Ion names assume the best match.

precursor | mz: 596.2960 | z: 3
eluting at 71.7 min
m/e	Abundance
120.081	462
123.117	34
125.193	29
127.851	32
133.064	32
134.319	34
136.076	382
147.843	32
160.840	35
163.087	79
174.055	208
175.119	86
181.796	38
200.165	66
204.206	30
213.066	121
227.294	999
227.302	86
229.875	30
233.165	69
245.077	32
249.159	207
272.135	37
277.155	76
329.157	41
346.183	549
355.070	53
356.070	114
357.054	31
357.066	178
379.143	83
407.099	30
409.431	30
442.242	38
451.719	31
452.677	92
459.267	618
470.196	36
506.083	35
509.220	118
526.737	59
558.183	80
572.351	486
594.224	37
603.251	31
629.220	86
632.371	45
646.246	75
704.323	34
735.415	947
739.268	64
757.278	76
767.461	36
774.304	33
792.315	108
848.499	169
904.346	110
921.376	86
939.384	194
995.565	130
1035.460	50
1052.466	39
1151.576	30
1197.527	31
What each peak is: y1 +R = 175.119, y3 +GN = 346.183, y4 +L = 459.267, y5 +I = 572.351, y6 +Y = 735.415, y7 +I = 848.499, y8 +F = 995.565, b7 = 792.315, b8 +F = 939.384, b9 +I = 1052.466, y2-NH3 = 272.135, y3-NH3 = 329.157, y4-NH3 = 442.242, b6-H2O = 646.246, b7-H2O = 774.304, b8-H2O = 921.376, b10-H2O = 1197.527, a1 = 163.087, int DE = 245.077, int IY-CO = 249.159, int IY = 277.155, imm. F = 120.081, imm. Y = 136.076
Proposed sequence: W(kyn)GTDEAQFIYILGNR
Match probability: 0.90
Other possibilities: nothing close
Modified residues: oxidation to kynurenine on W1
Elemental formula: C81H119N21O25
Monoisotopic mass: 1785.8686 Da
Error: -1.4 ppm
Bond coverage: 7 of 14
Protein's organism: Homo sapiens
Order not fixed by the main ion series: W1-Q7, G13-N14

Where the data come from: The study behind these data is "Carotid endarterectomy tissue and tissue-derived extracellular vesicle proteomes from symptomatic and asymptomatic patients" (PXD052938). Sample organism: Homo sapiens. Protease for the digest: trypsin. Run on Orbitrap Exploris 480, fragmented with HCD.